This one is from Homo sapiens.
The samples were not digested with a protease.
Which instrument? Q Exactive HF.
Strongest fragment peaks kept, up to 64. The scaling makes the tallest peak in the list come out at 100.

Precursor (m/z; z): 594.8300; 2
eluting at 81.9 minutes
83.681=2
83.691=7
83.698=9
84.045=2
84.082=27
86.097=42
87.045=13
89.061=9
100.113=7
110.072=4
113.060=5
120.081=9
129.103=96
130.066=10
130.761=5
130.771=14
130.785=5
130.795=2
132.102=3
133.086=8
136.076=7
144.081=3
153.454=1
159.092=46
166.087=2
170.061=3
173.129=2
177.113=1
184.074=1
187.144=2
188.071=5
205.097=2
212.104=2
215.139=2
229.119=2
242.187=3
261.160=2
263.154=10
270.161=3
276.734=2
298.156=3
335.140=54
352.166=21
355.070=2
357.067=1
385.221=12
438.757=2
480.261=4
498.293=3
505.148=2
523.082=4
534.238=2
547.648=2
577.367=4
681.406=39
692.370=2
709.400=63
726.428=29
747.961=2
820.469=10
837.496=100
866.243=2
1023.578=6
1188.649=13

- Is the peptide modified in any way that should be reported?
  Modifications to report: none.

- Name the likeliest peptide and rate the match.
  RVEPNIKWF
How sure: 0.95

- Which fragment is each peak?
  * 84.045 = immonium E-H2O
* 84.082 = immonium K-NH3
* 86.097 = immonium L/I
* 120.081 = immonium F
* 159.092 = immonium W
* 166.087 = y1
* 212.104 = PN internal
* 229.119 = VE internal
* 242.187 = IK internal
* 352.166 = y2
* 385.221 = b3
* 480.261 = y3
* 681.406 = a6
* 692.370 = b6-NH3
* 709.400 = b6
* 820.469 = b7-NH3
* 837.496 = b7
* 1023.578 = b8
* 1188.649 = prec

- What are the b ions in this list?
  b3, b6, b7 and b8.

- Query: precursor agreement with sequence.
  A theoretical m/z of 594.8298 puts the error at +0.3 ppm.